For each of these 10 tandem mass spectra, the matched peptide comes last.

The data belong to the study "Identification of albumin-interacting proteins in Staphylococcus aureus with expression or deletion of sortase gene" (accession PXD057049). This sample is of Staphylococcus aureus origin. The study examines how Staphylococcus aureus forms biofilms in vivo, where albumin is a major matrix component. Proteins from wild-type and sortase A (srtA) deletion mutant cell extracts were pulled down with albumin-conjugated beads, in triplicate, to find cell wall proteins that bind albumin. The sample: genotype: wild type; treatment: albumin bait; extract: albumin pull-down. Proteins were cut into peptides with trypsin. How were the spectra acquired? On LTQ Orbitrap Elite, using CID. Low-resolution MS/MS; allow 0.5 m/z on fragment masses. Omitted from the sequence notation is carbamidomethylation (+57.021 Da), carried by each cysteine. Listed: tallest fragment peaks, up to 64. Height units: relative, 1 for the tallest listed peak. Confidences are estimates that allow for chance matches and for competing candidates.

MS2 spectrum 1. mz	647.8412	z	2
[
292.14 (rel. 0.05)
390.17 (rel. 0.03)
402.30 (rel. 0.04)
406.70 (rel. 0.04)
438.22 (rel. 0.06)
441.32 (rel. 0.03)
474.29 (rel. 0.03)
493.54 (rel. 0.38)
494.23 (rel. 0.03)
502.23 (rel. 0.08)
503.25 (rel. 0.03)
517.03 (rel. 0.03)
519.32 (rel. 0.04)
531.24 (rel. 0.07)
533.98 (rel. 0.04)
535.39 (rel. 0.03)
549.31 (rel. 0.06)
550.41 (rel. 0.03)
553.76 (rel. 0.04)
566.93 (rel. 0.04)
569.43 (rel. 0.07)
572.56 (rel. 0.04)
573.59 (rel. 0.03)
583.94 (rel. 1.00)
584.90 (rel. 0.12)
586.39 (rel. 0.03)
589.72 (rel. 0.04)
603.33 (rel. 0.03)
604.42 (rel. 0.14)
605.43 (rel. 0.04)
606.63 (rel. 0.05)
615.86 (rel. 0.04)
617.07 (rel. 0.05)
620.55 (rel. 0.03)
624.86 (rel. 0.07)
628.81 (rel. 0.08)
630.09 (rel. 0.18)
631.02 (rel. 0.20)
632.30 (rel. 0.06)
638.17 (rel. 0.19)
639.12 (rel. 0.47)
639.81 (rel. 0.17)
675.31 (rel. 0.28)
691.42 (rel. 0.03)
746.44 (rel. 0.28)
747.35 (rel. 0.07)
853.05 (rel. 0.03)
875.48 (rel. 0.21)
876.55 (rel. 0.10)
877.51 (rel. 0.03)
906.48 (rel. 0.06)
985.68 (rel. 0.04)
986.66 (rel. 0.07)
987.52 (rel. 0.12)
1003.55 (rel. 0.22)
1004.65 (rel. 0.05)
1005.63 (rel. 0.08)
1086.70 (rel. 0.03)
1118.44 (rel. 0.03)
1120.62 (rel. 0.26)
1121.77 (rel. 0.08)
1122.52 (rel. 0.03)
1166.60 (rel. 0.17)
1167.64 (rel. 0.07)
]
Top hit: KYQEAASKVDR (0.99)
Elemental formula: C55H91N17O19
Bond coverage: 9 of 10
Species: Staphylococcus aureus
Labelled peaks:
y10^2: 583.94
prec-18^2: 639.12
y9-18^2: 493.54
y6: 675.31
y7: 746.44
b10: 1120.62
y9: 1003.55
y8: 875.48
y10: 1166.60
prec-17^2: 639.81
y5: 604.42
b9-18: 987.52
y8 13C: 876.55
y9^2: 502.23
b10 13C: 1121.77
b9: 1005.63
y10 13C: 1167.64
y7 13C: 747.35
b4-18: 531.24
y8^2: 438.22
b4: 549.31
b8: 906.48
y9 13C: 1004.65
b2: 292.14
b3-18: 402.30
y5 13C: 605.43
y5-18: 586.39
b5-17: 603.33
b6: 691.42

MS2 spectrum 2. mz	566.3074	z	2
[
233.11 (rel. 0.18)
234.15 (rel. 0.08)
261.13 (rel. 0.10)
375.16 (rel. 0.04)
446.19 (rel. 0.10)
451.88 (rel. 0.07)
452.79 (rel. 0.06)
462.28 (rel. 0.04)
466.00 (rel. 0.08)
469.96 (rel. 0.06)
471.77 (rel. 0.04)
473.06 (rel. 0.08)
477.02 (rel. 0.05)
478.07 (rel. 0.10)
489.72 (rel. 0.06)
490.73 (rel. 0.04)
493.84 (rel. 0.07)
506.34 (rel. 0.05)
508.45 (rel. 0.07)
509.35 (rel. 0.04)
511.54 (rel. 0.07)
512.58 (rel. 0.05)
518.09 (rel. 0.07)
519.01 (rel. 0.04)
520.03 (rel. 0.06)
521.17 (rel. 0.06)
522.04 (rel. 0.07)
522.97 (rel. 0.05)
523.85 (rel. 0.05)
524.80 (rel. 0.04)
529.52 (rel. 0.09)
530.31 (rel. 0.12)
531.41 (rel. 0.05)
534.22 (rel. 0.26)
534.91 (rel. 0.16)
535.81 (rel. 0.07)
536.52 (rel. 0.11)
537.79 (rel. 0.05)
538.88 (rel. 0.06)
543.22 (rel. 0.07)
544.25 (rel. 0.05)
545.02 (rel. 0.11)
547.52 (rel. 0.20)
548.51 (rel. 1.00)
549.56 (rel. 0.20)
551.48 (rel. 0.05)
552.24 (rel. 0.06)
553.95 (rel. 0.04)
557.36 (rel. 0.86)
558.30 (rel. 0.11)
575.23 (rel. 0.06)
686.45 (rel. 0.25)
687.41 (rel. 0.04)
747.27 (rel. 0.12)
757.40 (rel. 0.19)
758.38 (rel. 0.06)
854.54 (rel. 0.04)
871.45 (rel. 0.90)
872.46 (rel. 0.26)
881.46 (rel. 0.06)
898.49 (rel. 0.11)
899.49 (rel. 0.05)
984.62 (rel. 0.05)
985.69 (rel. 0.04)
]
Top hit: M(+15.99)INAEPIISK (0.99)
Elemental formula: C49H86N12O16S
Bond coverage: 6 of 9
Species: Staphylococcus aureus
Labelled peaks:
y8: 871.45
y8 13C: 872.46
y6: 686.45
y7: 757.40
a2: 233.11
b8: 898.49
b2: 261.13
b4: 446.19
y2: 234.15
y7 13C: 758.38
b5: 575.23
b8-17: 881.46
y9: 984.62
b8 13C: 899.49
b3: 375.16
y8-17: 854.54
y6 13C: 687.41

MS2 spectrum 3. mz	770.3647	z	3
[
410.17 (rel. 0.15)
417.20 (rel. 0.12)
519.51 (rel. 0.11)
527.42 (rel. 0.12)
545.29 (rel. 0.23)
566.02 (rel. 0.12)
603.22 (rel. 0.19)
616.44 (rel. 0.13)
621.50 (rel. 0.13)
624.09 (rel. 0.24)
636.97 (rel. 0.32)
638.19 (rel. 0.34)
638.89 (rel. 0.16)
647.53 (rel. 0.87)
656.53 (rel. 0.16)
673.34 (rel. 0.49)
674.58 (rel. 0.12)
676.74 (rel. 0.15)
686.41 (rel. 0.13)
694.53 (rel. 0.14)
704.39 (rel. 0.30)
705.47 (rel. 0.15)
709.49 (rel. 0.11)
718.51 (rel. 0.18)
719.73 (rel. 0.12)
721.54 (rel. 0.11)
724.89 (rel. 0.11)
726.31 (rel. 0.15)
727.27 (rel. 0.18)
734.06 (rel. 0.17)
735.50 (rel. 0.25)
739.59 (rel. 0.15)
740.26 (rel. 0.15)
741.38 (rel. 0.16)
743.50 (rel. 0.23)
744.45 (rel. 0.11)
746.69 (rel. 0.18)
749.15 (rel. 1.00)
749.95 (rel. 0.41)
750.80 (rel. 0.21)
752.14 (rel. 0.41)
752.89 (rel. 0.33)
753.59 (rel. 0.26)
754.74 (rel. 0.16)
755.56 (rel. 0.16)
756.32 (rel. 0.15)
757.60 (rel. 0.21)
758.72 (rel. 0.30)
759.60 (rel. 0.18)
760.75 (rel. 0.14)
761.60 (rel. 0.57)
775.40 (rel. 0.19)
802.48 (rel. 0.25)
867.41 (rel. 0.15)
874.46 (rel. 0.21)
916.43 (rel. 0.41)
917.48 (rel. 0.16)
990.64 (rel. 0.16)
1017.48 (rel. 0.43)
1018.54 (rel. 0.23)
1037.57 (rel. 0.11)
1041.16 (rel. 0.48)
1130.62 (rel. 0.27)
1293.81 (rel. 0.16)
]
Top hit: AFLDHAM(+15.99)NLGADYVATGHYAR (0.90)
Elemental formula: C102H149N29O31S
Bond coverage: 7 of 20
Species: Staphylococcus aureus
Labelled peaks:
b8: 916.43
b12^2: 636.97
y6: 704.39
b7: 802.48
y8: 874.46
y7: 775.40
y5: 603.22
b13^2: 718.51
b8 13C: 917.48
y6 13C: 705.47
y6-18: 686.41
y9^2: 519.51
b13-18^2: 709.49
y9: 1037.57

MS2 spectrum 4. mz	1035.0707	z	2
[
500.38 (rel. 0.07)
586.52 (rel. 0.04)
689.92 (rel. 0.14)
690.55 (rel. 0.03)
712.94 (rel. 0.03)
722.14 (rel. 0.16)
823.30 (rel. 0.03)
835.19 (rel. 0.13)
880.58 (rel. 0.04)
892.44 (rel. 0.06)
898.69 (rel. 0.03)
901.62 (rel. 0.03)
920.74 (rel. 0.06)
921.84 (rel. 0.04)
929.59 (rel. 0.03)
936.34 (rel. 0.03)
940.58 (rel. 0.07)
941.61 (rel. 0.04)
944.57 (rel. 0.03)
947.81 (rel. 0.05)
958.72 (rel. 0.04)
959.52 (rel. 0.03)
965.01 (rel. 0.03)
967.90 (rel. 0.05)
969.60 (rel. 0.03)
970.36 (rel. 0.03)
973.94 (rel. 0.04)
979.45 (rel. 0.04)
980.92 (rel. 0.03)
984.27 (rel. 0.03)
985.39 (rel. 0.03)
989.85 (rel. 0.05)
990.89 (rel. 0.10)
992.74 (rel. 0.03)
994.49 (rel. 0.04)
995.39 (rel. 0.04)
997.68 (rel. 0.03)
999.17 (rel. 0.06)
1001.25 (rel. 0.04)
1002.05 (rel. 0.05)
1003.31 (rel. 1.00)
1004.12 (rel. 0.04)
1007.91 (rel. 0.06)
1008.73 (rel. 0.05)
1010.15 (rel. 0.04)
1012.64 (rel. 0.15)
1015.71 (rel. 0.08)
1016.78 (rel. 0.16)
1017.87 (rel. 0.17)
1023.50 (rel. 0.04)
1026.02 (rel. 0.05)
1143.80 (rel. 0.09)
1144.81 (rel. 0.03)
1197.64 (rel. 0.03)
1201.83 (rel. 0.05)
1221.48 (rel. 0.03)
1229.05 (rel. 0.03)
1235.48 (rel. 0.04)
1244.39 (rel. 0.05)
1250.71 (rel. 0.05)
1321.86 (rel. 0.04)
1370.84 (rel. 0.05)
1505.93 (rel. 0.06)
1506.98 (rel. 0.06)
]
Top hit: ATIDGLQNLKNAEDVAKLR (0.90)
Elemental formula: C88H153N27O30
Bond coverage: 5 of 18
Species: Staphylococcus aureus
Labelled peaks:
y15^2: 835.19
y18-18^2: 990.89
y10: 1143.80
y12: 1370.84
y5: 586.52
y10 13C: 1144.81
y9-18: 997.68
y8: 901.62

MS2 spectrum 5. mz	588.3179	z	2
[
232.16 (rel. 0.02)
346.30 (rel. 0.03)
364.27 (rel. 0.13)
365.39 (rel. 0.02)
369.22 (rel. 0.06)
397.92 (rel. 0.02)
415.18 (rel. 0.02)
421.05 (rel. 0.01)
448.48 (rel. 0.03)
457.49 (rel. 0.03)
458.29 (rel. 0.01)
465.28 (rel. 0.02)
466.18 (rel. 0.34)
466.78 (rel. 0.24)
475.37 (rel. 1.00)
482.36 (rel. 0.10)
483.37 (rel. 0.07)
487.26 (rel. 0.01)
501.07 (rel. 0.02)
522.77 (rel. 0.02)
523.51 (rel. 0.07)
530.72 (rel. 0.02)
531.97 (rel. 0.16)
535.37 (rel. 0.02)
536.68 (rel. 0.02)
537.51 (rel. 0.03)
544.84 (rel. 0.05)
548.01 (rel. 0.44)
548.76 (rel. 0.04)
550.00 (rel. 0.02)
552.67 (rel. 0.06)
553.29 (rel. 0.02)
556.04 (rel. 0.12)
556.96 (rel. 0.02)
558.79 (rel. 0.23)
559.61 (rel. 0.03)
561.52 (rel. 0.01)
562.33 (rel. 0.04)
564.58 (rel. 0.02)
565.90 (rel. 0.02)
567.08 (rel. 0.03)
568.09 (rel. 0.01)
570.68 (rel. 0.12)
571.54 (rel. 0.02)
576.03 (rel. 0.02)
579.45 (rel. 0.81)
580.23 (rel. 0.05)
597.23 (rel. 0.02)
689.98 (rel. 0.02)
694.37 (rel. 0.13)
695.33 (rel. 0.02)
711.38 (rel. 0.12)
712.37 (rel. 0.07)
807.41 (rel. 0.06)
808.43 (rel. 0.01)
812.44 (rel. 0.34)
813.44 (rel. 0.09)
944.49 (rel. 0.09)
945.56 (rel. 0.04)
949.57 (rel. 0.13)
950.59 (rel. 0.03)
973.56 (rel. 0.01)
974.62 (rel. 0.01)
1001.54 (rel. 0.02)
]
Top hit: ILHTNDIHGR (0.99)
Elemental formula: C50H82N18O15
Bond coverage: 8 of 9
Labelled peaks:
y8^2: 475.37
prec-18^2: 579.45
y7: 812.44
y9^2: 531.97
b6: 694.37
b3: 364.27
y8: 949.57
y6: 711.38
y4: 482.36
b8: 944.49
y7 13C: 813.44
y6 13C: 712.37
y3: 369.22
b7: 807.41
b5-17: 562.33
b8 13C: 945.56
b3-18: 346.30
y8 13C: 950.59
b3 13C: 365.39
b9: 1001.54
b6 13C: 695.33
y2: 232.16
b7 13C: 808.43

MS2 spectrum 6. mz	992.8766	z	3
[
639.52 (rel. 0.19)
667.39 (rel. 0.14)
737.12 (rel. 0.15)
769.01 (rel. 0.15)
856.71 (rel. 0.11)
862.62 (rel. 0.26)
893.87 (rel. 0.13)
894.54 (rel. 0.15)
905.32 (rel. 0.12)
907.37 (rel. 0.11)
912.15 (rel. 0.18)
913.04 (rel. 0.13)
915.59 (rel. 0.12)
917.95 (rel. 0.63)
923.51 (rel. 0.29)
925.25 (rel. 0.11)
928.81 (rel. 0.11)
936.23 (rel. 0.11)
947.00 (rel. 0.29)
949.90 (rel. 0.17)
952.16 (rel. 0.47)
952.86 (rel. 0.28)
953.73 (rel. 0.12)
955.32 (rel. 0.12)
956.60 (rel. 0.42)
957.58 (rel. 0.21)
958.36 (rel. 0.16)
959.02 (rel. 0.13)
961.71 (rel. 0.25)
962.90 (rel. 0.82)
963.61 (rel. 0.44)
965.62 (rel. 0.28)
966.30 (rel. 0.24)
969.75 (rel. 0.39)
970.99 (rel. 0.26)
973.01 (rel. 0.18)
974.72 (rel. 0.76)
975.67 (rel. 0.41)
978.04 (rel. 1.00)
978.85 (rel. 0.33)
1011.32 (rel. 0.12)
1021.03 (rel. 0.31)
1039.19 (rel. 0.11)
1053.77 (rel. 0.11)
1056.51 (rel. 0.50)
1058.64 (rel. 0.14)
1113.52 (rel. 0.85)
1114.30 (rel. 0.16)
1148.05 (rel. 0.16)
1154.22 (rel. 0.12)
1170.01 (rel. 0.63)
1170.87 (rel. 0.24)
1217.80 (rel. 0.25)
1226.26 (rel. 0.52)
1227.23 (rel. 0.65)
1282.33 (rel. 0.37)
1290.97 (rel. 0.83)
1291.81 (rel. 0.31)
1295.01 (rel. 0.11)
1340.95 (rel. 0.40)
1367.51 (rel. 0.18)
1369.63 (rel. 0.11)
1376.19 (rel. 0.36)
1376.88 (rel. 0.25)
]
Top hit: LIAVEILNADLEEAHKNQILAEFLNR (0.90)
Elemental formula: C133H218N36O41
Bond coverage: 9 of 25
Labelled peaks:
y19^2: 1113.52
y22^2: 1290.97
y16^2: 962.90
y20^2: 1170.01
y21^2: 1226.26
y18^2: 1056.51
y24^2: 1376.19
y7: 862.62
y10: 1217.80
b6: 639.52

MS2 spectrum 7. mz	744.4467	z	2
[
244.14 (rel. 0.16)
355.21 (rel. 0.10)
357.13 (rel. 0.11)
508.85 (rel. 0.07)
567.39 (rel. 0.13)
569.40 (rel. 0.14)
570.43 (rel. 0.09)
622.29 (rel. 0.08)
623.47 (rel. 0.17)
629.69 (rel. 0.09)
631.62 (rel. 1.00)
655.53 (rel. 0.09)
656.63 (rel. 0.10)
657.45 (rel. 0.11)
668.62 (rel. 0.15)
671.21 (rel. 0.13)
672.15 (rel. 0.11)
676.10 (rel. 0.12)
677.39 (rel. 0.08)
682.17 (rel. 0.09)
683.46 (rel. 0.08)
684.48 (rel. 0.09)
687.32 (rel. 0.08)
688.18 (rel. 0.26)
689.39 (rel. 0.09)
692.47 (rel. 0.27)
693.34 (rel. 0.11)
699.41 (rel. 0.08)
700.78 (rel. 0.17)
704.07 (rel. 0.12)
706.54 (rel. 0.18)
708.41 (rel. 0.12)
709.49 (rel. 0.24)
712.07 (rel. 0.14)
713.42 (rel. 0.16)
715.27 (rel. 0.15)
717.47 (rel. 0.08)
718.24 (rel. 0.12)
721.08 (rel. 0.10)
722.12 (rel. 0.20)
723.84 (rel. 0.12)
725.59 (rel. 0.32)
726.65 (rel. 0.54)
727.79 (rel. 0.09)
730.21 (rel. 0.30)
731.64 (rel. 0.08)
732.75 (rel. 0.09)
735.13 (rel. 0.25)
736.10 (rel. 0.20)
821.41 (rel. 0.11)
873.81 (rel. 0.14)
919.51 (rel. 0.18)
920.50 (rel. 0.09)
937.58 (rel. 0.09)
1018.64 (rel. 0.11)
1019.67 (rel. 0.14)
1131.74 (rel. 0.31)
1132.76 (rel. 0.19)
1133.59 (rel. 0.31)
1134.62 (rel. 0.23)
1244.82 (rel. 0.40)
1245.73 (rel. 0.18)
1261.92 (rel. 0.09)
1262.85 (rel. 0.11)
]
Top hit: IIKDVVKGYDLPK (0.99)
Elemental formula: C70H118N16O19
Bond coverage: 10 of 12
Labelled peaks:
y11^2: 631.62
b11: 1244.82
b10: 1131.74
y10: 1133.59
y6: 692.47
y12^2: 688.18
y10 13C: 1134.62
b10 13C: 1132.76
b11 13C: 1245.73
y8: 919.51
y2: 244.14
b6: 668.62
b5: 569.40
y10^2: 567.39
y3: 357.13
y6 13C: 693.34
y9: 1018.64
b3: 355.21
y11: 1261.92
y8 13C: 920.50
y11-18^2: 622.29
b9^2: 508.85

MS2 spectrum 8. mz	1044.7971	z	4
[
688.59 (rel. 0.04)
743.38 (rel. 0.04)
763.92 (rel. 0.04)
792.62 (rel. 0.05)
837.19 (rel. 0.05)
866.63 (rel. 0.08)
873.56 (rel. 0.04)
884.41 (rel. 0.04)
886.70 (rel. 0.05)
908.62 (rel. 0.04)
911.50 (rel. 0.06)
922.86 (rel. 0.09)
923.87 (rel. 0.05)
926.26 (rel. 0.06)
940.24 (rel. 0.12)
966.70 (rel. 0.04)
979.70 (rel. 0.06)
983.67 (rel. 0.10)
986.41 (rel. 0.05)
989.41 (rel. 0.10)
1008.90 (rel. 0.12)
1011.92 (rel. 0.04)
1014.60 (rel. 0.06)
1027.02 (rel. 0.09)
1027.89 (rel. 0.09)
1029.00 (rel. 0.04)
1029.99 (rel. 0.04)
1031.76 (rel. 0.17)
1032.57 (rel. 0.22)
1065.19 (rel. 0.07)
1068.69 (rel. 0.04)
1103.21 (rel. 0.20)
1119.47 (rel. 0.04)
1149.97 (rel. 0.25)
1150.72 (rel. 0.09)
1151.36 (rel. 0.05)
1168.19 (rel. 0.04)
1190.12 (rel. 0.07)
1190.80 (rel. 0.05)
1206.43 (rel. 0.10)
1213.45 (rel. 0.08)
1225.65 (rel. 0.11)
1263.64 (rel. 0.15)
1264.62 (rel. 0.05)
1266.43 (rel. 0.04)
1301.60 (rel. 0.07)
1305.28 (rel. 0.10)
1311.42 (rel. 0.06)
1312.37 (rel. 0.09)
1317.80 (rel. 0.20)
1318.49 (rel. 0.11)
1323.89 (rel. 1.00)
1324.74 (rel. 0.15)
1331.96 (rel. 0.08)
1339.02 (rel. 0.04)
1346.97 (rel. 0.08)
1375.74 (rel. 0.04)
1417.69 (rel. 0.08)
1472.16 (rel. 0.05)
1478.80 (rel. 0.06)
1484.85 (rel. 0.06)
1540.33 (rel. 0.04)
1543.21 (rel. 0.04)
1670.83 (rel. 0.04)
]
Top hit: AHGNETYVLLNNTSHNIPLGWFNVKDLNVQNLGKEVK (0.90)
Elemental formula: C187H291N53O56
Bond coverage: 8 of 36
Labelled peaks:
y20^2: 1149.97
y22^2: 1263.64
b17^2: 940.24
b33^3: 1225.65
y21^2 or b32^3: 1206.43
y27^3: 1027.02
b24^2: 1346.97
y23^2: 1331.96
y13: 1484.85
y9: 1014.60
y14^2: 792.62

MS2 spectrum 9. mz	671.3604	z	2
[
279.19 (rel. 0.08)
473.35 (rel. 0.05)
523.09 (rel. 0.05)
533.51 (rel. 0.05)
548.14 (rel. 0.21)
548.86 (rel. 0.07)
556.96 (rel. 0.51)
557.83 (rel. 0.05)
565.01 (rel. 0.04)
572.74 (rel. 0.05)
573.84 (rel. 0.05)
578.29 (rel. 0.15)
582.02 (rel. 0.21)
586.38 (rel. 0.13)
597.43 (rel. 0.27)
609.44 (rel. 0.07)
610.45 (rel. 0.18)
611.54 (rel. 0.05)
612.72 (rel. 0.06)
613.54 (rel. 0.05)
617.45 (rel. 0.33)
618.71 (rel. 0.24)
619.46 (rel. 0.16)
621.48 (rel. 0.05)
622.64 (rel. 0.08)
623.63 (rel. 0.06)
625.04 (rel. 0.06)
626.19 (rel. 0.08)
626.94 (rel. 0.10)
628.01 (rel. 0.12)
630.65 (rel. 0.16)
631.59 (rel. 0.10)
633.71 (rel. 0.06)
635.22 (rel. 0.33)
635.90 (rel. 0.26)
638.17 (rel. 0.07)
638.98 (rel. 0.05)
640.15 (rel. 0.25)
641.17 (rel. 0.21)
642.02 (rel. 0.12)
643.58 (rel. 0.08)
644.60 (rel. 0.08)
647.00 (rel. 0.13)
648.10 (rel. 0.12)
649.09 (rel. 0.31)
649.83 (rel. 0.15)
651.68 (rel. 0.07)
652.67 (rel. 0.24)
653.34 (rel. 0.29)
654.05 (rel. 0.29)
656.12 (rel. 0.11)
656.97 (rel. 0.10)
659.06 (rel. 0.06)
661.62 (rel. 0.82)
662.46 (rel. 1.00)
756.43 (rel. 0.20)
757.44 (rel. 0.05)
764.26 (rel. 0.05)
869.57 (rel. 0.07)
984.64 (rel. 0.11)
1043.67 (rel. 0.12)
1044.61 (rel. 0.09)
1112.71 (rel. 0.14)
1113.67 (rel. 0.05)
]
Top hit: TKQDIHETLTR (0.99)
Elemental formula: C56H96N18O20
Bond coverage: 4 of 10
Labelled peaks:
prec-18^2: 662.46
y9^2: 556.96
y6: 756.43
y9: 1112.71
b5: 586.38
y8: 984.64
y7: 869.57
y9 13C: 1113.67
y6 13C: 757.44

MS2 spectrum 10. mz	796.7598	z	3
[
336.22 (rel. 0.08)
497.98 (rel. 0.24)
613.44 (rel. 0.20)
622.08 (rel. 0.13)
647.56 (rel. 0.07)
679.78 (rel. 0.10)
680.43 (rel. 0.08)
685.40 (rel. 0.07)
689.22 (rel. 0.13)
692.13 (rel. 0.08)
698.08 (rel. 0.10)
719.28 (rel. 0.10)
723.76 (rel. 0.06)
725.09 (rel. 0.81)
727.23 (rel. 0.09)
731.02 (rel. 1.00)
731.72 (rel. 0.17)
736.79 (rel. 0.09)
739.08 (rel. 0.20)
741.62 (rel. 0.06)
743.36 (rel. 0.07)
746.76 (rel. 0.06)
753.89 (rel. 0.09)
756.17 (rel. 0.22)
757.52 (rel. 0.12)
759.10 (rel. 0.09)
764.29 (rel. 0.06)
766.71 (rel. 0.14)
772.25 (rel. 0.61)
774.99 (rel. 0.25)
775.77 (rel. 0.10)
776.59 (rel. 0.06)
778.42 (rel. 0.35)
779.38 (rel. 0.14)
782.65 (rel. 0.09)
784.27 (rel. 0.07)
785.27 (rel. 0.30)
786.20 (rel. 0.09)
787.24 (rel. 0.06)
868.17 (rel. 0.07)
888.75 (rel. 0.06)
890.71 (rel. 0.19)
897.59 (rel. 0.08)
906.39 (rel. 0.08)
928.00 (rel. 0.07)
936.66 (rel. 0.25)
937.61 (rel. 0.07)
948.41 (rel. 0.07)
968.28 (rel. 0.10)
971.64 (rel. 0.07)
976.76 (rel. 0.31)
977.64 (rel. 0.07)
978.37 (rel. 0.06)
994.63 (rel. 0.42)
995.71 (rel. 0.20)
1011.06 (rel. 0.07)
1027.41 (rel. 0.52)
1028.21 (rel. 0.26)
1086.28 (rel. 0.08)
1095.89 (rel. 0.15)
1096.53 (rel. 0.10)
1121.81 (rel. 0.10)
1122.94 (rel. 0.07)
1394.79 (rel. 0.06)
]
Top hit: VVHTGDFKFDFTPVGKPANIAK (0.99)
Elemental formula: C112H170N28O30
Bond coverage: 15 of 21
Species: Staphylococcus aureus
Labelled peaks:
y20^3: 731.02
y19^2: 1027.41
y10: 994.63
y18^2: 976.76
y10^2 or b13^3: 497.98
b7: 756.17
y10 13C: 995.71
y6: 613.44
y16^2: 890.71
y20^2 or y11: 1095.89
y12^2: 622.08
b12-18^2 or b12-17^2: 689.22
b12^2: 698.08
b21^2: 1121.81
y13^2: 679.78
b20^2: 1086.28
y9: 897.59
b3: 336.22
y19^3: 685.40
b17-18^2: 928.00
y17^2: 948.41
b11^2: 647.56
b12: 1394.79
y7: 741.62
b16^2: 888.75